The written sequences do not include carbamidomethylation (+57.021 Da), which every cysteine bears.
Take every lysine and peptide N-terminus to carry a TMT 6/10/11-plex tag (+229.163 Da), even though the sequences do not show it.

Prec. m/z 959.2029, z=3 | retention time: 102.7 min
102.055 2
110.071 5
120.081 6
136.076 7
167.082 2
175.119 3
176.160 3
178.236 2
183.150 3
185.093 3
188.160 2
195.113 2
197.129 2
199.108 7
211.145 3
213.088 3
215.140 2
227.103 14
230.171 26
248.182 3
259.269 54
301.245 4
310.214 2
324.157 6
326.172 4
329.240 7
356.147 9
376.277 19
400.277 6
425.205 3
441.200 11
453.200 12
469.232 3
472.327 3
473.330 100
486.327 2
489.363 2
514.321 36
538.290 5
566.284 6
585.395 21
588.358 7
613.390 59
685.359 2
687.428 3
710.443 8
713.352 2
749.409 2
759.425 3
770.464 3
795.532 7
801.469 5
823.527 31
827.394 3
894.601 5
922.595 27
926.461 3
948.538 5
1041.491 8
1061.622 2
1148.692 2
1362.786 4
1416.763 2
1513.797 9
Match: VANVPIVPEVDPPEELFNVDPK - high, 99%
Molecular formula: C127[13C]8H213N27[15N]2O39
Calculated monoisotopic mass: 2874.5785 Da
Share of listed intensity explained: 79%
Bonds covered: 17 of 21
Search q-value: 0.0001
From protein: Putative pyruvate, phosphate dikinase regulatory protein (yqfL, P54470)
Residues: 171-192
Stretches of unproven order: P8-E9, V10-D11, P13-E15
Ion assignments: 473.330 = y2, 613.390 = b4, 514.321 = b3, 823.527 = b6, 922.595 = b7, 230.171 = intact tag, 585.395 = a4, 376.277 = y1, 227.103 = int PE, 453.200 = int PPEE, 441.200 = int PEVD, 356.147 = int PEE, 710.443 = b5, 795.532 = a6, 329.240 = b1, 588.358 = y3, 199.108 = int PE-28, 120.081 = imm. F, 400.277 = b2, 324.157 = int PPE, 566.284 = int PPEEL, 948.538 = y6, 801.469 = y5, 894.601 = a7, 1362.786 = b11, 326.172 = int VPE, 301.245 = a1, 183.150 = int PI-28, 469.232 = int PEEL, 211.145 = int PI, 185.093 = int DP-28, 687.428 = y4, 213.088 = int DP, 1061.622 = y7, 486.327 = a3, 1148.692 = b9, 195.113 = int PP, 310.214 = int VPI, 713.352 = int PPEELF, 1416.763 = y10, 102.055 = imm. E, 197.129 = int VP

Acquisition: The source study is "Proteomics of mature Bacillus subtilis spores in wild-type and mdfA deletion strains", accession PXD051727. Taxon: Bacillus subtilis PY79. Experimental condition: strain: PY79; material: mature spores; extract: high pH reversed-phase peptide fraction; fraction: 3. The enzyme used for digestion was trypsin. Spectrometer: Orbitrap Fusion.